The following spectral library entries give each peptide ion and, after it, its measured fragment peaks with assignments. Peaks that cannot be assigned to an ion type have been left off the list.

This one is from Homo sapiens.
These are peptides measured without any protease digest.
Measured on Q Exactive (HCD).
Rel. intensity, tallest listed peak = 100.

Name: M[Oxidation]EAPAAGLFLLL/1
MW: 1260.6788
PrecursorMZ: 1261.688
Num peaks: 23
240.135 16 internal-APA
277.086 39 b2
297.156 23 internal-PAAG
348.123 58 b3
410.240 46 internal-PAAGL
431.265 20 internal-GLFL
516.217 28 b5
557.308 64 internal-PAAGLF
559.255 8 a6
587.251 47 b6
644.267 33 b7
693.354 17 b8-CH4SO
757.355 74 b8
840.424 22 b9-CH4SO
876.426 14 a9
904.425 84 b9
914.573 85 y9
953.512 36 b10-CH4SO
985.604 13 y10
999.494 15 b10-H2O
1017.508 100 b10
1066.595 28 b11-CH4SO
1130.594 58 b11
Match confidence: 99%

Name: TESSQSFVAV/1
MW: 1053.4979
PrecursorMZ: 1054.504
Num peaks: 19
101.071 31 imm(Q)
231.098 42 b2
285.119 24 internal-SSQ-H2O
303.130 41 internal-SSQ
318.126 42 b3
334.176 31 internal-SFV
515.209 57 b5-H2O
533.219 42 b5
602.236 43 b6-H2O
620.252 45 b6
739.328 20 a7
749.308 100 b7-H2O
767.318 57 b7
838.393 19 a8
848.379 94 b8-H2O
849.370 26 b8-NH3
866.386 65 b8
919.413 54 b9-H2O
937.432 32 b9
Match confidence: 99%